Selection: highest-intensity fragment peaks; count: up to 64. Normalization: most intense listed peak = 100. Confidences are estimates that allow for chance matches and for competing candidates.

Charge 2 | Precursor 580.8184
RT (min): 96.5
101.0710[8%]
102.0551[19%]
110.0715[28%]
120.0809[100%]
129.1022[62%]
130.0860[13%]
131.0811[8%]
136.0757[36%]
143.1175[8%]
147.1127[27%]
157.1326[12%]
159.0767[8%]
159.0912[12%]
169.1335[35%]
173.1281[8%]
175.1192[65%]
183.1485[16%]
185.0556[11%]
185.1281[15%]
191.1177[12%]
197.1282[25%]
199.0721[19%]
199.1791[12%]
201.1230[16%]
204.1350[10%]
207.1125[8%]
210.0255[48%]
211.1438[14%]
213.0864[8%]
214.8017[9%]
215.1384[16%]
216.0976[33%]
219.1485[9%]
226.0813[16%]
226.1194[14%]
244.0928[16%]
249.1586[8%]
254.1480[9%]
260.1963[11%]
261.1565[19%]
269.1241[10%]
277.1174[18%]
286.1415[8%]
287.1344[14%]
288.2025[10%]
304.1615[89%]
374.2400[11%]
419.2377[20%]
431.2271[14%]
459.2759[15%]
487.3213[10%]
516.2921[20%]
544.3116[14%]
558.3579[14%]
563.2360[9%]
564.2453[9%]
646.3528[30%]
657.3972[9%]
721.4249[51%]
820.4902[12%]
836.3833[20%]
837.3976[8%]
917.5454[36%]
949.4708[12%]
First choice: NEPVYALLGGK (confidence 99%)
Modified residues: none
Chemical formula: C53H85N13O16
Share of listed intensity explained: 34%
Cleavages seen: 9 of 10
From protein: Mandelate racemase/muconate lactonizing enzyme C-terminal domain-containing protein (DPMN_032299, A0A9D4M4F7)
Residues: 151-161
Observed mass: 1159.622 Da
Residues whose order the peaks leave open: N1-E2
Explained peaks:
| m/z | ion |
|---|---|
| 102.0551 | immonium E |
| 129.1022 | y1-H2O |
| 130.0860 | y1-NH3 |
| 136.0757 | immonium Y |
| 147.1127 | y1 |
| 204.1350 | y2 |
| 216.0976 | a2 |
| 226.0813 | b2-H2O |
| 244.0928 | b2 |
| 261.1565 | y3 |
| 374.2400 | y4 |
| 431.2271 | internal PVYA |
| 459.2759 | y9 2+ |
| 487.3213 | y5 |
| 544.3116 | internal PVYAL |
| 558.3579 | y6 |
| 657.3972 | internal PVYALL |
| 721.4249 | y7 |
| 820.4902 | y8 |
| 917.5454 | y9 |

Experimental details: Derived from Dreissena rostriformis bugensis. Sample details: material: digestive gland. Digestion of the proteins employed trypsin. Recorded on Q Exactive HF-X.